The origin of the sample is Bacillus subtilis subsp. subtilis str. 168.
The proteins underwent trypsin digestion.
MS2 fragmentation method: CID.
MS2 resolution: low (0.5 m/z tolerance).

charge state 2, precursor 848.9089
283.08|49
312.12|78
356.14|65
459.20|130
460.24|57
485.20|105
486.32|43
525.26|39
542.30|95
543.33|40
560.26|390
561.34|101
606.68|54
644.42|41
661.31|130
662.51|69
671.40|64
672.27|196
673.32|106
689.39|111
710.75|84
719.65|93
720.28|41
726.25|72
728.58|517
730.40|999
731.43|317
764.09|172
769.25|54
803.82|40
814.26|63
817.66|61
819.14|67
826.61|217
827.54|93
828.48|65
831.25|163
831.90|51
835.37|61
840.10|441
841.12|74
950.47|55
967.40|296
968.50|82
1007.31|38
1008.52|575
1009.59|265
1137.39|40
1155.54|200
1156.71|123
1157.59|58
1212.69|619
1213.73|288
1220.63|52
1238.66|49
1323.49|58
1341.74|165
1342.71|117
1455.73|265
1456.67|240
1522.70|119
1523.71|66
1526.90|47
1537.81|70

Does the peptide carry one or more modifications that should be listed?
Yes. Modification(s): carbamidomethylation on the N-terminus.

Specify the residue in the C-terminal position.
R, that is, arginine.

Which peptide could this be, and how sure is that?
[+57.0215]-LANEGFYDGLTFHR (0.85)

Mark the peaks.
312.12 = y2, 356.14 = b3, 459.20 = y3, 485.20 = b4, 486.32 = b4 isotope, 525.26 = b5-NH3, 542.30 = b5, 560.26 = y4, 561.34 = y4 isotope, 661.31 = a6, 672.27 = b6-NH3, 689.39 = b6, 728.58 = y12 2+, 730.40 = y6, 731.43 = y6 isotope, 764.09 = y13 2+, 835.37 = b7-NH3, 840.10 = precursor-H2O 2+, 950.47 = b8-NH3, 967.40 = b8, 968.50 = b8 isotope, 1008.52 = y8, 1009.59 = y8 isotope, 1137.39 = b10, 1155.54 = y9, 1156.71 = y9 isotope, 1212.69 = y10, 1213.73 = y10 isotope, 1220.63 = b11-H2O, 1238.66 = b11, 1341.74 = y11, 1342.71 = y11 isotope, 1455.73 = y12, 1456.67 = y12 isotope, 1522.70 = b13, 1523.71 = b13 isotope